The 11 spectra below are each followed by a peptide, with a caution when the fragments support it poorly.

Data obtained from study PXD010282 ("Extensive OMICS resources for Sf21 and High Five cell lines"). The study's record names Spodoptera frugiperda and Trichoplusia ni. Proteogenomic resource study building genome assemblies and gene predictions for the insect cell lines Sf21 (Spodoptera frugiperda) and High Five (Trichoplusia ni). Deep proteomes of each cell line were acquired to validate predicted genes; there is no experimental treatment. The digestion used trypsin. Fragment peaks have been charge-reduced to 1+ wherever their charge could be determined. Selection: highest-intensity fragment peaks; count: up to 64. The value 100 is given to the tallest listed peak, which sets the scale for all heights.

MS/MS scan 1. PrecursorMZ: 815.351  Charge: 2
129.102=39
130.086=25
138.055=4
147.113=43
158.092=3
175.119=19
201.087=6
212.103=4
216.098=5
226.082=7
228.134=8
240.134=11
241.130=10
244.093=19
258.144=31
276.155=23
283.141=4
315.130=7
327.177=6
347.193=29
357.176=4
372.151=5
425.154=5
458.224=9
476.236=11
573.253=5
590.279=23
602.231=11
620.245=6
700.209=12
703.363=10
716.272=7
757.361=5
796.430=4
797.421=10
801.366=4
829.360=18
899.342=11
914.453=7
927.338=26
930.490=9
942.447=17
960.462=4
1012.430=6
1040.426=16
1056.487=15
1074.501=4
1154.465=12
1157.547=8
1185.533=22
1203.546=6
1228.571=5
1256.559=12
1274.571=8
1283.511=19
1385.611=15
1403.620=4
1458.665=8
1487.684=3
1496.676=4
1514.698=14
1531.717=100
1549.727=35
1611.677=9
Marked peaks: 147.113 y1 +K | 276.155 y2 +E | 347.193 y3 +A | 476.236 y4 +E | 590.279 y5 +N | 703.363 y6 +L | 930.490 y8 +NL | 425.154 b3 +TRS[Phospho] | 700.209 b5 +C[Carbamidomethyl]D | 927.338 b7 +NL | 1040.426 b8 +L | 1154.465 b9 +N | 1283.511 b10 +E | 129.102 y1-H2O | 130.086 y1-NH3 | 258.144 y2-H2O | 458.224 y4-H2O | 573.253 y5-NH3 | 1274.571 y11-H3PO4 | 241.130 b2-NH3 | 327.177 b3-H3PO4 | 602.231 b5-H3PO4 | 716.272 b6-H3PO4 | 829.360 b7-H3PO4 | 942.447 b8-H3PO4 | 1056.487 b9-H3PO4 | 1185.533 b10-H3PO4 | 1256.559 b11-H3PO4 | 1385.611 b12-H3PO4 | 899.342 a7 | 1012.430 a8 | 201.087 internal EA | 216.098 internal NE-CO | 226.082 internal NE-H2O | 228.134 internal NL | 244.093 internal NE | 315.130 internal NEA | 357.176 internal LNE
First choice: TRS[Phospho]C[Carbamidomethyl]DNLLNEAEK
Probability correct: 99%
Molecular formula: C61H105N20O28PS | Monoisotopic mass: 1628.6866 Da

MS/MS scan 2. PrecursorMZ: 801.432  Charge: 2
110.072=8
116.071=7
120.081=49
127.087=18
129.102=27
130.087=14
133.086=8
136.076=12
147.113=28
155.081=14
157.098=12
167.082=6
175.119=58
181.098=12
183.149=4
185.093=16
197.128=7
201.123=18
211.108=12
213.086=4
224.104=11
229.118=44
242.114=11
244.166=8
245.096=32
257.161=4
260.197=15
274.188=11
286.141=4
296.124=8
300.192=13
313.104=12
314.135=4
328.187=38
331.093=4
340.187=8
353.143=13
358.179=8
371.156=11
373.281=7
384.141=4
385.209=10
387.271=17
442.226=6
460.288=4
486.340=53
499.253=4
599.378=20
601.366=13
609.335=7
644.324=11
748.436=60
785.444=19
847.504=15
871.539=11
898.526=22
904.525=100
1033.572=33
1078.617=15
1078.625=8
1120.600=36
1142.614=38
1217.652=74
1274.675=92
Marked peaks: 175.119 y1 +R | 274.188 y2 +V | 387.271 y3 +L | 486.340 y4 +V | 601.366 y5 +D | 748.436 y6 +F | 847.504 y7 +V | 904.525 y8 +G | 1033.572 y9 +E | 1120.600 y10 +S | 1217.652 y11 +P | 609.335 y11++ | 1274.675 y12 +G | 229.118 b2 +[Formyl]-SL | 328.187 b3 +V | 385.209 b4 +G | 257.161 y2-NH3 | 211.108 b2-H2O | 201.123 a2 | 300.192 a3 | 127.087 internal GP-CO | 129.102 internal VG-CO | 155.081 internal GP | 157.098 internal VG | 167.082 internal PS-H2O | 185.093 internal PS | 224.104 internal GPS-H2O | 242.114 internal GPS | 286.141 internal EGV | 296.124 internal PSE-H2O | 314.135 internal PSE | 371.156 internal GPSE | 120.081 immonium F
First choice: [Formyl]-SLVGPSEGVFDVLVR
Probability correct: 85%
Could also be: none of these [15%]
Molecular formula: C72H116N18O23 | Monoisotopic mass: 1600.8461 Da | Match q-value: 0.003

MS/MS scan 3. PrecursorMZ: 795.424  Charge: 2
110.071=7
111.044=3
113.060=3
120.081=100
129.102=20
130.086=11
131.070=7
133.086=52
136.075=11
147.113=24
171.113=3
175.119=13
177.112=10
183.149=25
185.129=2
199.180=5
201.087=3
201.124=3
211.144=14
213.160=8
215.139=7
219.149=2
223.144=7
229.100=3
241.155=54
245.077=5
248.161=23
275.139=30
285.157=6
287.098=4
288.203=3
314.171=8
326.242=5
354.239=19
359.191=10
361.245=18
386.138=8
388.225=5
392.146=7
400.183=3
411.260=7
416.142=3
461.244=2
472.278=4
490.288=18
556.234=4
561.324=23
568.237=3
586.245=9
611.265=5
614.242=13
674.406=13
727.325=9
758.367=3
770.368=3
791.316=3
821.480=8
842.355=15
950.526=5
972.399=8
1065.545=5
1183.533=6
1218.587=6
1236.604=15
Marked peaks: 147.113 y1 +K | 248.161 y2 +T | 361.245 y3 +L | 490.288 y4 +E | 561.324 y5 +A | 674.406 y6 +L | 821.480 y7 +F | 950.526 y8 +E | 1065.545 y9 +D | 1236.604 y11 +GN | 241.155 b2 +[Formyl]-VL | 354.239 b3 +L | 411.260 b4 +G | 129.102 y1-H2O | 130.086 y1-NH3 | 472.278 y4-H2O | 223.144 b2-H2O | 213.160 a2 | 326.242 a3 | 171.113 internal LG | 185.129 internal LA | 201.087 internal AE | 215.139 internal LT | 245.077 internal DE | 285.157 internal LGN | 287.098 internal GND | 314.171 internal LAE | 392.146 internal DEF | 400.183 internal LGND | 416.142 internal GNDE | 120.081 immonium F
First choice: [Formyl]-VLLGNDEFLAELTK
Probability correct: 85%
Could also be: none of these [15%]
Molecular formula: C72H116N16O24 | Monoisotopic mass: 1588.8348 Da | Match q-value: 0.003

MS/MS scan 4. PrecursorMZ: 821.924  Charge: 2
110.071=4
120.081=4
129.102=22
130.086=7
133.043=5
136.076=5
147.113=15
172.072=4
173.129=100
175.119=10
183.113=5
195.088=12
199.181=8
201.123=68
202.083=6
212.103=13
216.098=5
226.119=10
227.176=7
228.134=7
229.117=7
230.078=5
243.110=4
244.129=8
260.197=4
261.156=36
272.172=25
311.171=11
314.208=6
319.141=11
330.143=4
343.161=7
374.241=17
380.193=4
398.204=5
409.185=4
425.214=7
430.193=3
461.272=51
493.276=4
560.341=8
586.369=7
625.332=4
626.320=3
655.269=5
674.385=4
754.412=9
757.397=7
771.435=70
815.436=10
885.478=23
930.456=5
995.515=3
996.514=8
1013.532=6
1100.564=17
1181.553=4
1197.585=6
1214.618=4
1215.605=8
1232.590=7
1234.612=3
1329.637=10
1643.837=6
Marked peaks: 147.113 y1 +K | 261.156 y2 +N | 374.241 y3 +L | 461.272 y4 +S | 560.341 y5 +V | 674.385 y6 +N | 771.435 y7 +P | 885.478 y8 +N | 1013.532 y9 +Q | 1100.564 y10 +S | 1214.618 y11 +N | 1329.637 y12 +N[Deamidated] | 201.123 b2 +SI | 314.208 b3 +L | 129.102 y1-H2O | 130.086 y1-NH3 | 244.129 y2-NH3 | 754.412 y7-NH3 | 996.514 y9-NH3 | 1197.585 y11-NH3 | 183.113 b2-H2O | 173.129 a2 | 199.181 internal IL-CO | 202.083 internal NS | 212.103 internal NP | 216.098 internal SQ | 227.176 internal IL | 228.134 internal LN | 229.117 internal LN[Deamidated] | 230.078 internal N[Deamidated]N | 243.110 internal QN | 311.171 internal PNV | 330.143 internal NSQ | 343.161 internal LN[Deamidated]N | 398.204 internal PNVS | 425.214 internal NPNV | 430.193 internal LN[Deamidated]NS | 625.332 internal PNVSLN
First choice: SILN[Deamidated]NSQNPNVSLNK
Probability correct: 60%
Could also be: SILNN[Deamidated]SQNPNVSLNK [35%]

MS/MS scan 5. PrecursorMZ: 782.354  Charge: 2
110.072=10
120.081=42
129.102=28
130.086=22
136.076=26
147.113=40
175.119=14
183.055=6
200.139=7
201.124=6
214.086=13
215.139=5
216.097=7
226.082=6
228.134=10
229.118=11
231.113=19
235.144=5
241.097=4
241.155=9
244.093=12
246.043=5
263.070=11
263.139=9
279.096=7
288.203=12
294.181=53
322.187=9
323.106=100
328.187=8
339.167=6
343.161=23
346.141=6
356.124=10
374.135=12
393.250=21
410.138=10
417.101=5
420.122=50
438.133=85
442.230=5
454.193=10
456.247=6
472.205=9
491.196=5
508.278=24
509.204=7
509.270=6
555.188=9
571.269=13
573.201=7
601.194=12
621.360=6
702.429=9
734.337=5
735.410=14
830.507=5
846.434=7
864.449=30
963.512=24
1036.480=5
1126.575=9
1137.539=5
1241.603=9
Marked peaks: 147.113 y1 +K | 294.181 y2 +F | 393.250 y3 +V | 508.278 y4 +D | 621.360 y5 +I | 735.410 y6 +N | 864.449 y7 +E | 963.512 y8 +V | 1126.575 y9 +Y | 1241.603 y10 +D | 323.106 b2 +[Formyl]-FM[Oxidation] | 438.133 b3 +D | 601.194 b4 +Y | 129.102 y1-H2O | 130.086 y1-NH3 | 846.434 y7-H2O | 374.135 b3-CH4SO | 420.122 b3-H2O | 410.138 a3 | 573.201 a4 | 200.139 internal NI-CO | 201.124 internal VE-CO | 216.097 internal EN-CO | 226.082 internal EN-H2O | 228.134 internal NI | 229.118 internal VE | 235.144 internal YV-CO | 244.093 internal EN | 263.070 internal M[Oxidation]D | 263.139 internal YV | 279.096 internal DY | 328.187 internal IDV | 343.161 internal VEN | 442.230 internal NIDV | 456.247 internal VENI | 472.205 internal ENID | 120.081 immonium F | 136.076 immonium Y
First choice: [Formyl]-FM[Oxidation]DYVENIDVFK
Probability correct: 90%
Molecular formula: C72H102N14O23S | Monoisotopic mass: 1562.6963 Da | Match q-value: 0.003

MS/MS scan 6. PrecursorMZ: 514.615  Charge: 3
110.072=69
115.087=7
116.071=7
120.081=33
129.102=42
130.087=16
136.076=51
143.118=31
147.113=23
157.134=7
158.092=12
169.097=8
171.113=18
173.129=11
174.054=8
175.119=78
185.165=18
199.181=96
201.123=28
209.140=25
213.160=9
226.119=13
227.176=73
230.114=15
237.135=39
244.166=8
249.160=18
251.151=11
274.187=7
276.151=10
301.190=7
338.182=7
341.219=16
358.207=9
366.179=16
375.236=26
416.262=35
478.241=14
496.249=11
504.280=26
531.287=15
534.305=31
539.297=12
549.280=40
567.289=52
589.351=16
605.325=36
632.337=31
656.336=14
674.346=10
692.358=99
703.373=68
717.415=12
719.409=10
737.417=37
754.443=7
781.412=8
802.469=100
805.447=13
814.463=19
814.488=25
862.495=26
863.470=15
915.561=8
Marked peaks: 175.119 y1 +R | 274.187 y2 +V | 375.236 y3 +T | 504.280 y4 +E | 605.325 y5 +T | 692.358 y6 +S | 805.447 y7 +L | 237.135 b2 +HV | 338.182 b3 +T | 496.249 b5 +AS | 567.289 b6 +A | 158.092 y1-NH3 | 358.207 y3-NH3 | 674.346 y6-H2O | 478.241 b5-H2O | 549.280 b6-H2O | 209.140 a2 | 539.297 a6 | 230.114 internal ASA | 110.072 immonium H
First choice: HVTASALGLSTETVR
Probability correct: 99%
Molecular formula: C65H112N20O23 | Monoisotopic mass: 1540.8209 Da | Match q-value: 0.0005 | Termini: one end was not made by the enzyme

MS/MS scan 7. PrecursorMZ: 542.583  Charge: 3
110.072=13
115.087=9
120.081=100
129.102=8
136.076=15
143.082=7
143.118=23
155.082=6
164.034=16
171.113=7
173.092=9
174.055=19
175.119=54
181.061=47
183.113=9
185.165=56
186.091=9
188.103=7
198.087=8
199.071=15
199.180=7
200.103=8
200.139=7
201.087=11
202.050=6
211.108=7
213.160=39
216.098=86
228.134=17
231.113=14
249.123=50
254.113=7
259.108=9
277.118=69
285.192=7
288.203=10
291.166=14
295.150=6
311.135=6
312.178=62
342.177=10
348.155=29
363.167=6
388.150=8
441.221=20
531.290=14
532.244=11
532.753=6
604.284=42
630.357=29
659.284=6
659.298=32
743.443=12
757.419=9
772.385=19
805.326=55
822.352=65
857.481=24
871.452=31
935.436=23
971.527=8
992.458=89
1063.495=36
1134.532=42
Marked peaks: 175.119 y1 +R | 312.178 y2 +H | 441.221 y3 +E | 604.284 y4 +Y | 822.352 y5 +W[Dioxidation] | 935.436 y6 +I | 992.458 y7 +G | 1063.495 y8 +A | 1134.532 y9 +A | 216.098 b2 +SQ | 363.167 b3 +F | 295.150 y2-NH3 | 805.326 y5-NH3 | 198.087 b2-H2O | 199.071 b2-NH3 | 188.103 a2 | 115.087 internal AA-CO | 143.082 internal AA | 143.118 internal GI-CO | 171.113 internal GI | 173.092 internal EA-CO | 200.103 internal AAG | 201.087 internal EA | 249.123 internal FE-CO | 259.108 internal FE-H2O | 277.118 internal FE | 348.155 internal FEA | 110.072 immonium H | 120.081 immonium F | 136.076 immonium Y
First choice: SQFEAAGIW[Dioxidation]YEHR
Probability correct: 90%
Molecular formula: C73H100N20O23 | Monoisotopic mass: 1624.7270 Da | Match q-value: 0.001

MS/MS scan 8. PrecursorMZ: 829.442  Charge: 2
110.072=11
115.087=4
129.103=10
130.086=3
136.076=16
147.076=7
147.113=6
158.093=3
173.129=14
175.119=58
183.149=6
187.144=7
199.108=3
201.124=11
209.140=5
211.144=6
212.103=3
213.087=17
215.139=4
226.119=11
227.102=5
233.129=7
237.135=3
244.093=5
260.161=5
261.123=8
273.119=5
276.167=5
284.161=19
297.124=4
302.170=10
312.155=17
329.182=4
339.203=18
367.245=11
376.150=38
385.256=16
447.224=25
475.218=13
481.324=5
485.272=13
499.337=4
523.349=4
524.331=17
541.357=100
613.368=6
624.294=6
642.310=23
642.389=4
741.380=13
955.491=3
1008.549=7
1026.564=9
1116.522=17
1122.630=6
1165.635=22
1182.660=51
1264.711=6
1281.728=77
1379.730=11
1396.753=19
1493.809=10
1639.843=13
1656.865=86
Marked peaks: 175.119 y1 +R | 541.357 y4 +PLR | 1182.660 y10 | 1281.728 y11 +V | 1396.753 y12 +D | 1493.809 y13 +P | 261.123 b2 +YP | 376.150 b3 +D | 475.218 b4 +V | 1116.522 b10 | 158.093 y1-NH3 | 523.349 y4-H2O | 524.331 y4-NH3 | 955.491 y8-NH3 | 1165.635 y10-NH3 | 1264.711 y11-NH3 | 1379.730 y12-NH3 | 233.129 a2 | 447.224 a4 | 1656.865 precursor | 183.149 internal PL-CO | 211.144 internal PL | 213.087 internal PD | 312.155 internal PDV | 329.182 internal LQS | 339.203 internal PLQ | 367.245 internal PLR | 642.310 internal PLQSTD | 136.076 immonium Y
First choice: YPDVPLQSTDPLRR isolated at M+1
Probability correct: 90%
Molecular formula: C73H117N21O23 | Monoisotopic mass: 1655.8631 Da | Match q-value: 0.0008

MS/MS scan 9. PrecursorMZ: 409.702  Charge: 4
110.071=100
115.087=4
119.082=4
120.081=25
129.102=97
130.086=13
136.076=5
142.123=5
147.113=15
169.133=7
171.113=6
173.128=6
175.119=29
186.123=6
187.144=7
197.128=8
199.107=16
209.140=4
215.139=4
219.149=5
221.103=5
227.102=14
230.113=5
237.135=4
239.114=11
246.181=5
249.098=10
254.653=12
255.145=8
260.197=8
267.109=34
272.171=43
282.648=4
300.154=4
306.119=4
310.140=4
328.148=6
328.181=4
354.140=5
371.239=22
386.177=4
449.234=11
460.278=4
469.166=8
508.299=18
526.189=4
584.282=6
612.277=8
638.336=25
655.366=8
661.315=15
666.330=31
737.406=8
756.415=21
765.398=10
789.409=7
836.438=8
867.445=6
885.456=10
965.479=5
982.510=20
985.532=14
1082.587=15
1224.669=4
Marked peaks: 175.119 y1 +R | 272.171 y2 +P | 371.239 y3 +V | 186.123 y3++ | 508.299 y4 +H | 254.653 y4++ | 655.366 y5 +F | 756.415 y6 +T | 885.456 y7 +E | 982.510 y8 +P | 267.109 b2 +HE | 354.140 b3 +S | 469.166 b4 +N[Deamidated] | 526.189 b5 +G | 255.145 y2-NH3 | 638.336 y5-NH3 | 867.445 y7-H2O | 965.479 y8-NH3 | 249.098 b2-H2O | 239.114 a2 | 169.133 internal VP-CO | 197.128 internal VP | 199.107 internal PE-CO | 209.140 internal HV-CO | 227.102 internal PE | 237.135 internal HV | 310.140 internal PET-H2O | 328.148 internal PET | 612.277 internal PETFH | 110.071 immonium H | 120.081 immonium F
First choice: HESN[Deamidated]GKPETFHVPR
Probability correct: 98%
Molecular formula: C71H106N22O23 | Monoisotopic mass: 1634.7801 Da | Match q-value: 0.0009

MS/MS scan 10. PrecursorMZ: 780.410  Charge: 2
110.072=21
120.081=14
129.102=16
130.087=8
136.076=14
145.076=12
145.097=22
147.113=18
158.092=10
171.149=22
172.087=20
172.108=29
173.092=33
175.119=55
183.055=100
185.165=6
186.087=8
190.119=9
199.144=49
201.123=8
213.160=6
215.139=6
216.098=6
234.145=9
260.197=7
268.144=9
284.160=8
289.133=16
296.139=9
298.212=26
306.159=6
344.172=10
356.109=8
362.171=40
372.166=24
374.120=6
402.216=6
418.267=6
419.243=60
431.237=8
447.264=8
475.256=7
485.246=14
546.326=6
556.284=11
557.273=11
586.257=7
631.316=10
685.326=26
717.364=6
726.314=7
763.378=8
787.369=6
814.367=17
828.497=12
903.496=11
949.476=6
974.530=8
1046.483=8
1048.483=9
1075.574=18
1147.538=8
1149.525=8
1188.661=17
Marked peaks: 175.119 y1 +R | 431.237 y3 +QQ | 631.316 y5 +AE | 1048.483 y9 | 1149.525 y10 +T | 199.144 b2 +VV | 298.212 b3 +V | 158.092 y1-NH3 | 171.149 a2
First choice: VVVLTGASW[Oxidation]AEQQR
Probability correct: 70%
Could also be: none of these [30%]

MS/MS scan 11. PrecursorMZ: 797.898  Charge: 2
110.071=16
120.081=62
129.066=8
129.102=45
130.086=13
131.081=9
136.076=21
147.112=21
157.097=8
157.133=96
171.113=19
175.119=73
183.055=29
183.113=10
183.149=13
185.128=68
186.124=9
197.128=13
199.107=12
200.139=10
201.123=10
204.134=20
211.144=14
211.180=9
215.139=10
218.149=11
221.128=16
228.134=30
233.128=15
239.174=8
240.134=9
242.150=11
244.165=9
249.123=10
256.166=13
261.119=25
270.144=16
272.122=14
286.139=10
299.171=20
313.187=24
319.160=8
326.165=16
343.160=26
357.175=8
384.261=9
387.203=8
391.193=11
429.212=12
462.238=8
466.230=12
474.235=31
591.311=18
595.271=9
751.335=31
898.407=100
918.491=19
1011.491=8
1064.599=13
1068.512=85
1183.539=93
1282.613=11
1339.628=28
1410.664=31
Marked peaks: 175.119 y1 +R | 391.193 y3 +TD | 591.311 y5 +SL | 751.335 y6 +C[Carbamidomethyl] | 898.407 y7 +F | 1011.491 y8 +I | 1068.512 y9 +G | 1183.539 y10 +N[Deamidated] | 1282.613 y11 +V | 1339.628 y12 +G | 1410.664 y13 +A | 185.128 b2 +AI | 256.166 b3 +A | 313.187 b4 +G | 157.133 a2 | 129.066 internal AG | 129.102 internal GV-CO | 157.097 internal GV | 171.113 internal GI | 183.113 internal SL-H2O | 197.128 internal LT-H2O | 201.123 internal SL | 215.139 internal LT | 228.134 internal AGV | 242.150 internal IAG | 272.122 internal GVN[Deamidated] | 286.139 internal N[Deamidated]GI | 343.160 internal AGVN[Deamidated] | 120.081 immonium F
First choice: AIAGVN[Deamidated]GIFC[Carbamidomethyl]SLTDR
Probability correct: 99%
Molecular formula: C68H111N19O23S | Monoisotopic mass: 1593.7821 Da | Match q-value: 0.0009